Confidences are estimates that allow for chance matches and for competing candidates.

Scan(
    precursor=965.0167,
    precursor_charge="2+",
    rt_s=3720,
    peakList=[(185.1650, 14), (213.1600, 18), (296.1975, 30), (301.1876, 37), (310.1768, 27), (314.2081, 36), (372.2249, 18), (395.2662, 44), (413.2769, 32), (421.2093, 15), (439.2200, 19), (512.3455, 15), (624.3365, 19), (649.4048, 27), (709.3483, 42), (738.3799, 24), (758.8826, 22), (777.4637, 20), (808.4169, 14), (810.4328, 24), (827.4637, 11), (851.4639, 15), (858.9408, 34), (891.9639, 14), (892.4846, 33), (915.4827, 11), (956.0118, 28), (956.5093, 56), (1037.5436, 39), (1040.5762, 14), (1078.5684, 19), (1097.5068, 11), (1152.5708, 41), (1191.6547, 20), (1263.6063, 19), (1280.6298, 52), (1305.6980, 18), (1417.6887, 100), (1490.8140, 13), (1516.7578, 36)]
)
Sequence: VLTVVHQDWLNGKEYK [high]
Theoretical neutral mass: 1928.0156 Da
Source protein: Immunoglobulin heavy constant gamma 2 (IGHG2, P01859)
Protein positions: 184-199
Taxon: Homo sapiens
Measured neutral mass: 1928.019 Da
Labelled peaks: y2 (310.1768), y3 (439.2200), y5 (624.3365), y6 (738.3799), y7 (851.4639), y8 (1037.5436), y9 (1152.5708), y10 (1280.6298), y11 (1417.6887), y11^2 (709.3483), y12 (1516.7578), y12^2 (758.8826), y13^2 (808.4169), y14^2 (858.9408), y15^2 (915.4827), b2 (213.1600), b3 (314.2081), b4 (413.2769), b5 (512.3455), b6 (649.4048), b7 (777.4637), b8 (892.4846), b9 (1078.5684), b10 (1191.6547), b11 (1305.6980), b13 (1490.8140), b14^2 (810.4328), b15^2 (891.9639), y3-H2O (421.2093), y10-NH3 (1263.6063), b3-H2O (296.1975), b4-H2O (395.2662), a2 (185.1650), precursor-H2O^2 (956.0118), precursor-NH3^2 (956.5093)

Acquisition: The sample was obtained from Homo sapiens. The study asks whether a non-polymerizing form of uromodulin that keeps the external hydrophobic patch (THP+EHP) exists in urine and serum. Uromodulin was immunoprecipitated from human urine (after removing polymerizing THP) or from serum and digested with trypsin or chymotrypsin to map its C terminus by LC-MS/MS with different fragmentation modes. Experimental condition: method: Orbitrap Fusion Lumos, trypsin digest, EThcD. Digested with trypsin. Fragmented using HCD.